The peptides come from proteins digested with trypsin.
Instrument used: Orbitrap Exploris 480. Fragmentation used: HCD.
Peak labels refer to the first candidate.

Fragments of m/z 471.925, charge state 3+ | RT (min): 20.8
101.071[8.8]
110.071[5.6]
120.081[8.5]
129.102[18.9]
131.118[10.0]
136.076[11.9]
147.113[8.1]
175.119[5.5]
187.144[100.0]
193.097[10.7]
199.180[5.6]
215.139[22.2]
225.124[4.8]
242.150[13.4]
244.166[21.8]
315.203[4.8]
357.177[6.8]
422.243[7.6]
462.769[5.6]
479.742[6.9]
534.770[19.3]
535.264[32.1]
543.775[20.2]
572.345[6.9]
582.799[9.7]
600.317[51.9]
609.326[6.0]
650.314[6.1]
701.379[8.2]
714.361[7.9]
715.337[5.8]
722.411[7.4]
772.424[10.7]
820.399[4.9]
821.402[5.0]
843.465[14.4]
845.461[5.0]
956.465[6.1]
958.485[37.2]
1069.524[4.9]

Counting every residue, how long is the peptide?
13 residues.

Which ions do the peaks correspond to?
147.11 y1; 244.17 y2; 315.20 y3; 572.35 y5; 701.38 y6; 772.42 y7; 843.47 y8; 958.49 y9; 479.74 y9(2+); 543.78 y10(2+); 600.32 y11(2+); 215.14 b2; 129.10 y1-H2O; 1069.52 y10-NH3; 534.77 y10-H2O(2+); 535.26 y10-NH3(2+); 187.14 a2; 242.15 internal LQ; 357.18 internal LQD; 101.07 imm Q

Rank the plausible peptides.
1. TLLQDAAEKEAPK [99%]

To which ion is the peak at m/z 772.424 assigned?
The m/z 772.424 peak is y7, meaning the last 7 residues (AEKEAPK), charge 1+.

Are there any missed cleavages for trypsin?
Uncut after K9; total 1.

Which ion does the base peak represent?
m/z 187.144 is due to a2, that is, the first 2 residues (TL), charge 1+, minus CO.

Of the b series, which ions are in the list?
b2.